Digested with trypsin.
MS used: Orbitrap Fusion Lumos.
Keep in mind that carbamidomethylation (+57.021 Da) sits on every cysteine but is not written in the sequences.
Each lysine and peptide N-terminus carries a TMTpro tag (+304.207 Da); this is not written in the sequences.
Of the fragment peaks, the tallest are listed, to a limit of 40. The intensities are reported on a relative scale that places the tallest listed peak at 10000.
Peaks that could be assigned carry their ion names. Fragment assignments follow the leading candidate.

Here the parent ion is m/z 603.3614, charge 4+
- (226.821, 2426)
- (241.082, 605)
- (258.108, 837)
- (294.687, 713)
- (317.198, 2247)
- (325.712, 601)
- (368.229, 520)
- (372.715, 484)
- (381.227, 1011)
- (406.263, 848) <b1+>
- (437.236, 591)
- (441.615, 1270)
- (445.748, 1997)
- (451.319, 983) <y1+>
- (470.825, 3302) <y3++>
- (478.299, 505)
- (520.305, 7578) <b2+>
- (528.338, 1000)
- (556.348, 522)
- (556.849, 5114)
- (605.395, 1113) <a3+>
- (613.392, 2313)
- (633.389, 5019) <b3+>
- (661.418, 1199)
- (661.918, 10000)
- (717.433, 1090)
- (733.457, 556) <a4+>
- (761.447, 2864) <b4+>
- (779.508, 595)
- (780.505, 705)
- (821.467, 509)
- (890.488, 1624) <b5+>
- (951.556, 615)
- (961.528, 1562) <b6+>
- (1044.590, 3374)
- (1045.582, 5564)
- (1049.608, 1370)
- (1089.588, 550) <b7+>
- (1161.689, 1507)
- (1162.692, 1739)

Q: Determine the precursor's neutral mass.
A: Evaluating 4 × (m/z − 1.00728) gives 2409.416 Da.

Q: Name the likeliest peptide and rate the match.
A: TNLQEAQPLGNGKK (confidence 0.99)

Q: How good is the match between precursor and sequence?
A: m/z calculated: 603.3613. Resulting error: +0.1 ppm.

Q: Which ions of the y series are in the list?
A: y1 and y3.

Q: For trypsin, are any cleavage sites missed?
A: Count: 1. Location: after K13.